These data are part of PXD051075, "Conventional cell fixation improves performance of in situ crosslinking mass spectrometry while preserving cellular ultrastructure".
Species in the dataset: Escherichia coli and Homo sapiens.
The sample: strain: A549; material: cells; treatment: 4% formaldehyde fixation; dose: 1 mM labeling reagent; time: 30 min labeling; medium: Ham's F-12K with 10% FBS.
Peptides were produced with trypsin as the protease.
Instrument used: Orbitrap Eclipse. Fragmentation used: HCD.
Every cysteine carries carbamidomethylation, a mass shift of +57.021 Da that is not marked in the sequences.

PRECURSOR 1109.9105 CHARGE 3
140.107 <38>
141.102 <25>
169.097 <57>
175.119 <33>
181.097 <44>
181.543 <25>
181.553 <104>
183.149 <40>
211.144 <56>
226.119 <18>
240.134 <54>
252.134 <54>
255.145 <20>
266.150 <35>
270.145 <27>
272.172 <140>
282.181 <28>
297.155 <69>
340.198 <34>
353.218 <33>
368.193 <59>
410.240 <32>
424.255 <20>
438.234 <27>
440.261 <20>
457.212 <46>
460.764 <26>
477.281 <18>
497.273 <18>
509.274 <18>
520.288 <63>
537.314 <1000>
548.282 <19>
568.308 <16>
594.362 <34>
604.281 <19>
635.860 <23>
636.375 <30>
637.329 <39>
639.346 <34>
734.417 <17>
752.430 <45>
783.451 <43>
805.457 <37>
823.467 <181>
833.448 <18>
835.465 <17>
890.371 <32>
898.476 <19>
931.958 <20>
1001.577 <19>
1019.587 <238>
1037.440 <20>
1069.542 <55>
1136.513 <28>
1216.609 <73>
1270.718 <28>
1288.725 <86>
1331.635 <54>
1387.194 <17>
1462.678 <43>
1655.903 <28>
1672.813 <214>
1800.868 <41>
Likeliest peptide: K[Propionyl]PAAGLSAAPVPTAPAAGAPLMDFGNDFVPPAPR (low, 55%) / [Propionyl]-KPAAGLSAAPVPTAPAAGAPLMDFGNDFVPPAPR (very low, 35%)
Too few site-determining ions to place the modification firmly.
Protein's organism: Homo sapiens; Measured neutral mass: 3326.710 Da
Fragment ions for the first candidate:
- int(PA-28), 141.102
- int(PA), 169.097
- y1, 175.119
- int(PL-28), 183.149
- int(PL), 211.144
- int(GAP), 226.119
- int(PAA), 240.134
- int(PTA-18), 252.134
- y2-17, 255.145
- int(PPA), 266.150
- int(PTA), 270.145
- y2, 272.172
- b2, 282.181
- int(PAAG), 297.155
- b3, 353.218
- int(PAAGA), 368.193
- int(PAAGL), 410.240
- b4, 424.255
- int(PTAPA), 438.234
- y4, 440.261
- int(PLMD), 457.212
- b10^2+, 460.764
- int(PAAGLS), 497.273
- int(PTAPAA), 509.274
- y5-17, 520.288
- y5, 537.314
- b6, 594.362
- int(PLMDF), 604.281
- b14-18^2+, 635.860
- b8-18, 734.417
- b8, 752.430
- y7, 783.451
- b9-18, 805.457
- b9, 823.467
- y8, 898.476
- b11-18, 1001.577
- b11, 1019.587
- y10, 1069.542
- y11, 1216.609
- b14-18, 1270.718
- b14, 1288.725
- y12, 1331.635
- b29-18^2+, 1387.194
- y13, 1462.678
- b19, 1655.903
- y15, 1672.813
- y17, 1800.868